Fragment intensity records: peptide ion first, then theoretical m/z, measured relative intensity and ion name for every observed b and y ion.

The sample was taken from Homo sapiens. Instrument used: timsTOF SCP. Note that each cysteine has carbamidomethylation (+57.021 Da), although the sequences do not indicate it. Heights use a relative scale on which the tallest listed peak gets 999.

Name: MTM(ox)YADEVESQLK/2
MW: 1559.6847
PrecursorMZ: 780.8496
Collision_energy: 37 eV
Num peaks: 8
380.131 342 b3
475.287 999 y4
604.330 819 y5
614.231 702 b5
832.441 540 y7
947.468 603 y8
1018.505 684 y9
1181.568 783 y10

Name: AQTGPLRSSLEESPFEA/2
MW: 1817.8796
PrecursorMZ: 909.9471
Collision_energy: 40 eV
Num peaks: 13
301.151 573 b3
358.172 619 b4
463.219 766 y4
550.251 686 y5
679.293 433 y6
724.410 999 b7
808.336 213 y7
898.474 440 b9
921.420 400 y8
1011.558 646 b10
1140.601 440 b11
1269.643 406 b12
1356.675 293 b13

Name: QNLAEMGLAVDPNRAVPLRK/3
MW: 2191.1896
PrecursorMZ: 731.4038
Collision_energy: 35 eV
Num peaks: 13
243.109 595 b2
356.193 452 b3
427.230 516 b4
525.830 333 y9 2+
556.273 753 b5
632.878 999 y11 2+
668.396 571 y12 2+
753.449 729 y14 2+
818.969 507 y15 2+
857.419 523 b8
883.491 809 y16 2+
919.009 611 y17 2+
1142.551 491 b11

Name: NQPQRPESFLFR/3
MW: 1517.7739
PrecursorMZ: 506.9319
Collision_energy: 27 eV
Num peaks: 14
243.109 221 b2
340.162 237 b3
435.271 291 y3
448.237 187 y7 2+
469.228 281 b8 2+
526.288 169 y8 2+
542.762 68 b9 2+
582.340 250 y4
590.317 411 y9 2+
638.844 999 y10 2+
669.372 23 y5
702.873 193 y11 2+
798.414 146 y6
895.467 190 y7

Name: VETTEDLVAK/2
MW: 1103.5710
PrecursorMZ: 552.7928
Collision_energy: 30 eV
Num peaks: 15
218.150 329 y2
229.118 619 b2
317.218 692 y3
330.166 413 b3
430.302 230 y4
431.214 410 b4
545.329 549 y5
560.256 527 b5
674.372 611 y6
675.283 377 b6
775.420 560 y7
788.367 293 b7
876.467 999 y8
887.436 267 b8
1005.510 285 y9

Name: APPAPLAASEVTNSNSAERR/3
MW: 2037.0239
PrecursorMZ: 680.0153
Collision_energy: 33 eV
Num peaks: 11
266.150 473 b3
266.154 479 y4 2+
331.220 786 y2
337.187 999 b4
517.752 922 y9 2+
547.324 875 b6
689.398 290 b8
746.361 650 y14 2+
802.903 585 y15 2+
851.429 414 y16 2+
935.474 426 y18 2+

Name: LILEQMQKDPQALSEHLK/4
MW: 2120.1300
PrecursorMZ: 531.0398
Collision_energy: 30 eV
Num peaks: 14
397.256 649 y3
463.259 999 y8 2+
511.785 723 y9 2+
526.298 321 y4
550.294 425 b9 2+
598.821 482 b10 2+
613.330 586 y5
726.414 281 y6
728.401 402 b6
797.452 350 y7
826.925 574 y14 2+
891.446 419 y15 2+
931.477 477 b16 2+
1022.563 396 y9

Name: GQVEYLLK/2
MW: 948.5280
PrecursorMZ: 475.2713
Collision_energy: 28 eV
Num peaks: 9
260.197 617 y2
285.156 209 b3
373.281 867 y3
536.344 999 y4
577.262 250 b5
665.387 804 y5
690.346 470 b6
764.455 705 y6
803.430 367 b7

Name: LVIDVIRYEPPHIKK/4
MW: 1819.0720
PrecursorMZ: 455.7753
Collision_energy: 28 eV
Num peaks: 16
213.160 270 b2
275.208 324 y2
326.244 369 b3
360.232 711 y6 2+
388.292 454 y3
405.266 310 b7 2+
525.351 347 y4
584.335 315 y9 2+
622.404 283 y5
640.877 706 y10 2+
690.411 454 y11 2+
719.456 540 y6
747.925 999 y12 2+
804.467 414 y13 2+
848.499 378 y7
1011.562 248 y8

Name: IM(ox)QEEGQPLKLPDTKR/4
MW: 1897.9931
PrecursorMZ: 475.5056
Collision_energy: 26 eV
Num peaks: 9
389.185 739 b3
404.262 781 y3
429.264 865 y7 2+
519.289 353 y4
534.332 999 y9 2+
616.341 479 y5
647.271 705 b5
729.425 730 y6
857.520 168 y7

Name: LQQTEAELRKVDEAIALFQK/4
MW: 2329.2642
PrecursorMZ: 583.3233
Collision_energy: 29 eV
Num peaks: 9
360.226 999 y6 2+
370.208 654 b3
422.240 467 y3
535.324 510 y4
606.361 546 y5
719.445 331 y6
765.954 539 y13 2+
790.482 510 y7
806.420 690 b14 2+

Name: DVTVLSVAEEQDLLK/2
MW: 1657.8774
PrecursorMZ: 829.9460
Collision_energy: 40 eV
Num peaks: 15
316.150 502 b3
415.219 924 b4
488.308 707 y4
528.303 956 b5
615.335 410 b6
616.366 484 y5
714.403 527 b7
745.409 484 y6
785.440 385 b8
874.452 583 y7
914.483 379 b9
945.489 999 y8
1044.557 385 y9
1131.589 689 y10
1244.673 515 y11